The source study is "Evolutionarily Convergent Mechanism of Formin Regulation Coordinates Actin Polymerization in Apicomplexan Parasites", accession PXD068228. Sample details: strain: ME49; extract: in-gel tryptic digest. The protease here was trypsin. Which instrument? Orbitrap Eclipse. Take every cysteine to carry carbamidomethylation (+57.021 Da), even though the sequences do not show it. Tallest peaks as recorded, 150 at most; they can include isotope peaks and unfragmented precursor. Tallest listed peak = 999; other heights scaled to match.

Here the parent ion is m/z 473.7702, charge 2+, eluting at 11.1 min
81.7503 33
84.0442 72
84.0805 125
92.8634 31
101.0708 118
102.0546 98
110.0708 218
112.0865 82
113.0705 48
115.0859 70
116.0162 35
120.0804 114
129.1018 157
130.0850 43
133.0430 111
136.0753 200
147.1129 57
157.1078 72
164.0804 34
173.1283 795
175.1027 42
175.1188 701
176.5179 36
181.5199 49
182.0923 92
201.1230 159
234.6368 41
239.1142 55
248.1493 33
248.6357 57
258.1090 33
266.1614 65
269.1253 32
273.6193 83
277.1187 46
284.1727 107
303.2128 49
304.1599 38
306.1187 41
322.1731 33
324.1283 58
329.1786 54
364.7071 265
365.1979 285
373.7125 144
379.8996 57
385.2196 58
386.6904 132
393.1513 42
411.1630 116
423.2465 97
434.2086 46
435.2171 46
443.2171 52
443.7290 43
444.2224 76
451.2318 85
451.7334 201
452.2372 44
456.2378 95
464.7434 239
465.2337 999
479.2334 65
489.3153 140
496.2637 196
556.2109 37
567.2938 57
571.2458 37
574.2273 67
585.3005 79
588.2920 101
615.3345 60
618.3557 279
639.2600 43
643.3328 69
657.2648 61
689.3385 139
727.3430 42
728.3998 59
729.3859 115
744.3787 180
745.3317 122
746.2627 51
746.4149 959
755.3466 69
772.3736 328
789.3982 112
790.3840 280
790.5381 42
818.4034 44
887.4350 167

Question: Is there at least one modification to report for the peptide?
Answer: No modification to report.

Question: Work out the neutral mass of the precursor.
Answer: 945.526 Da, where the mass equals 2 times (m/z − 1.00728).

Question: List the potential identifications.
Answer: {"TVQESVKR": "99%"}

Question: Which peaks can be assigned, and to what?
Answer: imm E-18 at 84.0442 | imm K-17 at 84.0805 | imm Q at 101.0708 | imm E at 102.0546 | imm R-17 at 112.0865 | y1-18 at 157.1078 | a2 at 173.1283 | y1 at 175.1188 | b2 at 201.1230 | y2 at 303.2128 | b3 at 329.1786 | y6-18(2+) at 364.7071 | y6-17(2+) at 365.1979 | y6(2+) at 373.7125 | y7(2+) at 423.2465 | y4 at 489.3153 | y5 at 618.3557 | y6-18 at 728.3998 | y6-17 at 729.3859 | y6 at 746.4149

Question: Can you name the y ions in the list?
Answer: y1, y2, y4, y5, y6 and y7.

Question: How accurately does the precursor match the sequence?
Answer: That is an error of +1.6 ppm, since the calculated m/z is 473.7694.

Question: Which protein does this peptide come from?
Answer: Uncharacterized protein (TGME49_217680, S8EUV4), residues 1883 to 1890.